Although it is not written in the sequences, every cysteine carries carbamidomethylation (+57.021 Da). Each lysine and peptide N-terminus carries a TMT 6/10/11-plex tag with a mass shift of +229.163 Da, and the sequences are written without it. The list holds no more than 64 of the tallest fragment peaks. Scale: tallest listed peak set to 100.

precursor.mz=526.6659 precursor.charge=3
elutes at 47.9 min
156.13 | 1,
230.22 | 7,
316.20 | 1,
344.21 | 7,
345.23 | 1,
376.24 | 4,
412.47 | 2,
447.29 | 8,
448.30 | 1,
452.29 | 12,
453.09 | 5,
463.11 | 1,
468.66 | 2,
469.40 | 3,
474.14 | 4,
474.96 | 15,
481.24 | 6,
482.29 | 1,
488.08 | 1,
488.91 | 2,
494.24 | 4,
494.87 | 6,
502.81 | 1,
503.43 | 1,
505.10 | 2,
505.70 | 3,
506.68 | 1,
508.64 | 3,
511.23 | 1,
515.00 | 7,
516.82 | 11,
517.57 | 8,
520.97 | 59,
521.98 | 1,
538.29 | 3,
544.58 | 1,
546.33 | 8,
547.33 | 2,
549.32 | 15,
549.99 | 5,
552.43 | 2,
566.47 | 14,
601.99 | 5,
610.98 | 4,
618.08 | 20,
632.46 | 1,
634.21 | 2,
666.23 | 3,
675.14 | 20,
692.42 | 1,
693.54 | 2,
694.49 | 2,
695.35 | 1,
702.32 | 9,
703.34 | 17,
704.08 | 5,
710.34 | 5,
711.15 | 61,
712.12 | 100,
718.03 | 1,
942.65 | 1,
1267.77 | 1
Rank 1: NHGHKVAK
How sure: very strong, 99%
Theoretical neutral mass: 1576.9770 Da; Share of listed intensity explained: 27%; Cleavages seen: 7 of 7; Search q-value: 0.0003; Precursor neutral mass: 1576.976 Da; Residues whose order the peaks leave open: none
Peak labels: y1 +K at 376.24; y2 +A at 447.29; y3 +V at 546.33; y4²⁺ +K at 452.29; y6²⁺ +GH at 549.32; y7²⁺ +H at 618.08; b1 +N at 344.21; b2 +H at 481.24; b3 +G at 538.29; b4 +H at 675.14; b5²⁺ +K at 516.82; b6²⁺ +V at 566.47; b7²⁺ +A at 601.99; y2 13C at 448.30; b2 13C at 482.29; y3 13C at 547.33

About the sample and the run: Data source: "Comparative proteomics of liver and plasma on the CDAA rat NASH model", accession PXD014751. Species: Rattus norvegicus. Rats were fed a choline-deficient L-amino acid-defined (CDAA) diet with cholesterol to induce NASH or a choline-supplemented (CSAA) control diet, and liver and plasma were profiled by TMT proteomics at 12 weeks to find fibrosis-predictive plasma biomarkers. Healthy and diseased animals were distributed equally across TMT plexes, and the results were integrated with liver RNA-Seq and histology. Experimental condition: strain: Han Wistar (RjHan:WI); time: 12 weeks on diet; diet: CDAA and CSAA animals mixed in one TMT plex. Protease: trypsin. Spectra from Orbitrap Fusion Lumos, fragmentation method CID. Fragment masses are of low resolution, good to about 0.5 m/z.